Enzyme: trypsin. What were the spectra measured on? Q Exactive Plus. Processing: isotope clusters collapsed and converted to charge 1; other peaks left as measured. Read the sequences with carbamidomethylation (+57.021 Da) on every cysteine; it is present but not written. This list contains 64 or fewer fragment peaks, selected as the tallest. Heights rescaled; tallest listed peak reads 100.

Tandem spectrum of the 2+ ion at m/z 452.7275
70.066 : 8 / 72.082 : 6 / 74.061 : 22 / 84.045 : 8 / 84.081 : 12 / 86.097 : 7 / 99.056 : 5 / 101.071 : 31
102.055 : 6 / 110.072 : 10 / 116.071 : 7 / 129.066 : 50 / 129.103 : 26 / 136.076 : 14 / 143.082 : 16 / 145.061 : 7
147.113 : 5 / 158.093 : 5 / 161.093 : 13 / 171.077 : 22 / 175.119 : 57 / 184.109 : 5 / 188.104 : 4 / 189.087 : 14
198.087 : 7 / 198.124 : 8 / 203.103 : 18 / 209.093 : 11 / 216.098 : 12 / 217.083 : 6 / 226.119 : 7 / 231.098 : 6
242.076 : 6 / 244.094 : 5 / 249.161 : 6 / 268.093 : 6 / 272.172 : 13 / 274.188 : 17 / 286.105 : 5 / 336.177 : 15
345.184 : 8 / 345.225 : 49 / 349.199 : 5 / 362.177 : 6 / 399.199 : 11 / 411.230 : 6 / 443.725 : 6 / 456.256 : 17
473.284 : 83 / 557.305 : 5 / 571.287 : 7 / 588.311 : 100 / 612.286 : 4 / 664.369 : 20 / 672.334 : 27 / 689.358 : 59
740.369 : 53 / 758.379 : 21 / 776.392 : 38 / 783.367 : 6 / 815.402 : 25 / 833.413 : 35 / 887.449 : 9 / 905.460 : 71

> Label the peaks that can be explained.
175.119 y1, 274.188 y2, 345.225 y3, 473.284 y4, 588.311 y5, 689.358 y6, 345.184 y6++, 776.392 y7, 833.413 y8, 129.066 b2, 216.098 b3, 158.093 y1-NH3, 456.256 y4-NH3, 571.287 y5-NH3, 672.334 y6-NH3, 336.177 y6-H2O++, 758.379 y7-H2O, 815.402 y8-H2O, 198.087 b3-H2O, 101.071 a2, 188.104 a3, 443.725 parent-H2O++, 145.061 int. GS, 161.093 int. ST-CO, 171.077 int. ST-H2O, 189.087 int. ST, 217.083 int. TD, 244.094 int. DQ, 72.082 immonium V, 74.061 immonium T, 84.045 immonium Q-NH3

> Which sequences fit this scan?
AGSTDQAVR - very high